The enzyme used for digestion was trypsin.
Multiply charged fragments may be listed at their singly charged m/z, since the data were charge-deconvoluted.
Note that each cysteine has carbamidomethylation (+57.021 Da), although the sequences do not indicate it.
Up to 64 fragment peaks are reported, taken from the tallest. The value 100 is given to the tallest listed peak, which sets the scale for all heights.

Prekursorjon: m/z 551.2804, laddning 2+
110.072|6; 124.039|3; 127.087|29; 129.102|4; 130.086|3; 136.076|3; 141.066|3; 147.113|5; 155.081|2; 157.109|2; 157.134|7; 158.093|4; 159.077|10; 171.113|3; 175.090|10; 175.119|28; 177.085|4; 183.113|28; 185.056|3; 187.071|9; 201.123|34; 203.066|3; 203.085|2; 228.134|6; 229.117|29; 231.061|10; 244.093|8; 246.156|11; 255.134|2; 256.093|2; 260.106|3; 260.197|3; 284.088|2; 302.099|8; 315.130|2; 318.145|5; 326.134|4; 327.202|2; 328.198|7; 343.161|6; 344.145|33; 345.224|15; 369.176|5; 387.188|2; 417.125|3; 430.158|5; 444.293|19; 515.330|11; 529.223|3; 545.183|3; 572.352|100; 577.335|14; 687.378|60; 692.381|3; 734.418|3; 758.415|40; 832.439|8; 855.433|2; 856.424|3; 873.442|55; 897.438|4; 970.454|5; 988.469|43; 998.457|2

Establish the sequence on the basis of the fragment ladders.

The neutral mass is 1100.546 Da for the 2+ precursor at m/z 551.2804.

Take water plus a proton (19.018) as the start and read the y series from the C-terminus:
y1 175.119: +156.101 = R
y2 246.156: +71.037 = A
y3 345.224: +99.068 = V
y4 444.293: +99.069 = V
y5 515.330: +71.037 = A
y6 572.352: +57.022 = G
y7 687.378: +115.026 = D
y8 758.415: +71.037 = A
y9 873.442: +115.027 = D
y10 988.469: +115.027 = D
Last y ion to MH+: 113.08 = L/I

From a start of one proton (1.007), the b ions read from the N-terminal end:
b2 229.117: +228.110 = a gap that may be D + L/I, or E + V, or M + P (this step gives no order)
b3 344.145: +115.028 = D

The spectrum matches LDDADGAVVAR, whose calculated mass is 1100.546 Da. The masses do not tell L from I, so that choice is not read from the ladders.

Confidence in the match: 0.99
Peak labels:
mz,ion
572.352,y6
687.378,y7
873.442,y9
988.469,y10
758.415,y8
201.123,a2
344.145,b3
229.117,b2
175.119,y1
444.293,y4
345.224,y3
246.156,y2
515.330,y5
159.077,internal-DA-CO
231.061,internal-DD
187.071,internal-DA
302.099,internal-DDA
244.093,internal-ADG
328.198,y3-NH3
228.134,internal-GAV
343.161,internal-DGAV
970.454,y10-H2O
326.134,b3-H2O
158.093,y1-NH3
203.066,internal-DD-CO
417.125,internal-DDAD
856.424,y9-NH3
171.113,internal-AV
855.433,y9-H2O
315.130,internal-ADGA
157.109,y1-H2O
327.202,internal-GAVV